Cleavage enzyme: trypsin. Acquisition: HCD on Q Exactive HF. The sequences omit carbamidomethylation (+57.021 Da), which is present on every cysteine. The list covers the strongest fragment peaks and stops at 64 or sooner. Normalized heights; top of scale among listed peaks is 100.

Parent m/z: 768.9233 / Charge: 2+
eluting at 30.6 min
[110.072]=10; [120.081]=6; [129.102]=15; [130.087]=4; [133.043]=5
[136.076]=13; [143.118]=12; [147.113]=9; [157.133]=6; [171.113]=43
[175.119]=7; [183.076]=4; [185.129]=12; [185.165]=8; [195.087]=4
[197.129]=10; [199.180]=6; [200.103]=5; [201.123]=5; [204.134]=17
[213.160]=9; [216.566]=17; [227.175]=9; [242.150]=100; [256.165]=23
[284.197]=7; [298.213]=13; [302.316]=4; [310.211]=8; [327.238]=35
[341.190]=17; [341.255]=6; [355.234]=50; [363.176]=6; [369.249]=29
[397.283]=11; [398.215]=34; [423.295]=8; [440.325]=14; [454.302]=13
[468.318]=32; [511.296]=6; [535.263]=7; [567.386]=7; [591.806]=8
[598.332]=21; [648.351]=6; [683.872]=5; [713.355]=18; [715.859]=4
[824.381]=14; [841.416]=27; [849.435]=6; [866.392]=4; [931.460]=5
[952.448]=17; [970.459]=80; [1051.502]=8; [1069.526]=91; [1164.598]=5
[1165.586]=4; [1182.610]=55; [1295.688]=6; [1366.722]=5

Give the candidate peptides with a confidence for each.
VAALLVEQDSIGHGK
Estimated confidence: 99%

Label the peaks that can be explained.
147.113 → y1
204.134 → y2
341.190 → y3
398.215 → y4
511.296 → y5
598.332 → y6
713.355 → y7
841.416 → y8
970.459 → y9
1069.526 → y10
535.263 → y10++
1182.610 → y11
591.806 → y11++
1295.688 → y12
648.351 → y12++
1366.722 → y13
683.872 → y13++
171.113 → b2
242.150 → b3
355.234 → b4
468.318 → b5
567.386 → b6
129.102 → y1-H2O
130.087 → y1-NH3
952.448 → y9-H2O
1164.598 → y11-H2O
1165.586 → y11-NH3
143.118 → a2
327.238 → a4
440.325 → a5
157.133 → int(AL-CO)
185.129 → int(AL)
185.165 → int(LV-CO)
195.087 → int(GH)
199.180 → int(LL-CO)
201.123 → int(SI)
213.160 → int(LV)
227.175 → int(LL)
256.165 → int(AAL)
298.213 → int(ALL)
369.249 → int(AALL)
397.283 → int(ALLV)
110.072 → immonium H

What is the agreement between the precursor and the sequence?
The computed m/z is 768.9227; the error is therefore +0.8 ppm.

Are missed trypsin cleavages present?
Missed sites: 0.

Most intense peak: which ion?
m/z 242.150 represents b3, namely the first 3 residues (VAA), charge 1+.